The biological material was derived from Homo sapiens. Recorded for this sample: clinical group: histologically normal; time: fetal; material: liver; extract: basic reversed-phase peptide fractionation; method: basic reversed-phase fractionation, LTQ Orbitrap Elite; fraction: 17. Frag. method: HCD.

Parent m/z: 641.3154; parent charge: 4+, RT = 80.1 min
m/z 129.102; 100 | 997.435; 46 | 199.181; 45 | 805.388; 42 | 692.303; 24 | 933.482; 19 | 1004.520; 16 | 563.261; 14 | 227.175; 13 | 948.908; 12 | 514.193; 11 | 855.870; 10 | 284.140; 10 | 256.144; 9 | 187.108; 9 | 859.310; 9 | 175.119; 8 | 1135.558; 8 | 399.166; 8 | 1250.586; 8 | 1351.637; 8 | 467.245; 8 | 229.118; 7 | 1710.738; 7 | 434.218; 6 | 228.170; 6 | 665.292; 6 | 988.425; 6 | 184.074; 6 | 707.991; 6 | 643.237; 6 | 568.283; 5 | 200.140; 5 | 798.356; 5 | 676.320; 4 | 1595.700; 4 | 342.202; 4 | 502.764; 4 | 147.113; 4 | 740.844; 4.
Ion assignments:
- y(1), 175.12
- y(3), 434.22
- y(4), 563.26
- y(5), 692.30
- y(6), 805.39
- y(7), 933.48
- y(7)^2, 467.25
- y(8), 1004.52
- y(8)^2, 502.76
- y(9), 1135.56
- y(9)^2, 568.28
- y(10), 1250.59
- y(11), 1351.64
- y(11)^2, 676.32
- y(12)^2, 740.84
- y(13), 1595.70
- y(13)^2, 798.36
- y(14), 1710.74
- y(14)^2, 855.87
- y(15)^2, 948.91
- y(16)^2, 997.44
- y(16)^3, 665.29
- y(17)^3, 707.99
- b(2), 227.18
- b(3), 342.20
- y(16)-H2O^2, 988.43
- a(2), 199.18
- int AK, 200.14
- int VK, 228.17
- int LD, 229.12
- int PW-CO, 256.14
- int PW, 284.14
- int PWD, 399.17
- int PWDD, 514.19
- int PWDDE, 643.24
Leading candidate: LLDVKPWDDETDMAKLEEC[Carbamidomethyl]VR
Confidence: 0.99
Next best: -
Chemical formula: C110H176N28O38S2
Calculated monoisotopic mass: 2561.2142 Da
Precursor error: +7.1 ppm
Share of listed intensity explained: 76%